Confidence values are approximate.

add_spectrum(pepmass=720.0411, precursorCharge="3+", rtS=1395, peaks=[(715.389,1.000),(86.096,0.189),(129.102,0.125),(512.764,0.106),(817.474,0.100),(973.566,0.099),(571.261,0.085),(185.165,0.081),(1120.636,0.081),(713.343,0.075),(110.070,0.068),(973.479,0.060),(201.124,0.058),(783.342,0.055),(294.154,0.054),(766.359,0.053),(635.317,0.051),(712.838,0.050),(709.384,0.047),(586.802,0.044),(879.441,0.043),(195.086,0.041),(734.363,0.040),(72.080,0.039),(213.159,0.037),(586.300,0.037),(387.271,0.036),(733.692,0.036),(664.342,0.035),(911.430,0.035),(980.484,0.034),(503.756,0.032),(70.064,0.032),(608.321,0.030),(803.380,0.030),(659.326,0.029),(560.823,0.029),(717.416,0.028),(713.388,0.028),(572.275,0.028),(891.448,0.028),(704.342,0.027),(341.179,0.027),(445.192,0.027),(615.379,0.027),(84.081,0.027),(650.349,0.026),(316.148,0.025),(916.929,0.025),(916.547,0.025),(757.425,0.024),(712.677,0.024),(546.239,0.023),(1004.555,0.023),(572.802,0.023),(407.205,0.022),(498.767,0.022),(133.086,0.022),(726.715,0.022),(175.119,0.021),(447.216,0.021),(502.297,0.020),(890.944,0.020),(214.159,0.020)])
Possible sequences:
1. LVLDLSC[Carbamidomethyl]EVSLLKSEC[Carbamidomethyl]HR (prob. 0.60)
2. something unlisted (prob. 0.40)
Ions assigned:
imm V	72.080
imm K-NH3	84.081
imm L/I	86.096
imm H	110.070
y1	175.119
a2	185.165
b2	213.159
y8-H2O 2+	512.764
y15 2+	916.929
y16 2+	973.479

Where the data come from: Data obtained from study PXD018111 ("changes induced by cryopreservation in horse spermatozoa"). Origin (species): Equus caballus. Sample conditions: material: spermatozoa; method: UHPLC-Q-TOF MS/MS, positive mode. For digestion, trypsin was used. Precursor fragmentation: CID.